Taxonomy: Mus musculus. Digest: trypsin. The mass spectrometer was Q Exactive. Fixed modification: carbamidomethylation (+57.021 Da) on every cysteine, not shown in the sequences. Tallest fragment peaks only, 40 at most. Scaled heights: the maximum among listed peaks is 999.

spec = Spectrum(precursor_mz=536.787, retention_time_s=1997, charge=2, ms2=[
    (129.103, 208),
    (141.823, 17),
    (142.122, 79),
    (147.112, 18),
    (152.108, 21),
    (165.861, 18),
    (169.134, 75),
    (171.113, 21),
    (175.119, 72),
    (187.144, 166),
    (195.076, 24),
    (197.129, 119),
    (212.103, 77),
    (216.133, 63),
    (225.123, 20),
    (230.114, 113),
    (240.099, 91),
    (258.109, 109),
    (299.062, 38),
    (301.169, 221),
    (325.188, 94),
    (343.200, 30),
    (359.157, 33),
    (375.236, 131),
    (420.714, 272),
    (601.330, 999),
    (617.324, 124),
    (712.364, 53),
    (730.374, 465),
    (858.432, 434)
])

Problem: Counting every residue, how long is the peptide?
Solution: A total of 9 residues.

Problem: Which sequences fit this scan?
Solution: LTQEPESIR
Estimated confidence: high, 99%
Close rivals: none found

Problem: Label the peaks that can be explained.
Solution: 175.119 is y(1) | 187.144 is a(2) | 197.129 is b(2)-H2O | 212.103 is int TQ-H2O | 230.114 is int TQ | 240.099 is int QE-H2O | 258.109 is int QE | 301.169 is y(5)++ | 325.188 is b(3)-H2O | 343.200 is b(3) | 359.157 is int TQE | 375.236 is y(3) | 420.714 is y(7)-H2O++ | 601.330 is y(5) | 712.364 is y(6)-H2O | 730.374 is y(6) | 858.432 is y(7)

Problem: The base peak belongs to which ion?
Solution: m/z 601.330 is due to y(5), that is, the last 5 residues (PESIR), charge 1+.

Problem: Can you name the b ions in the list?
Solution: b3.

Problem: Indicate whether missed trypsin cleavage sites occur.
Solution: None present.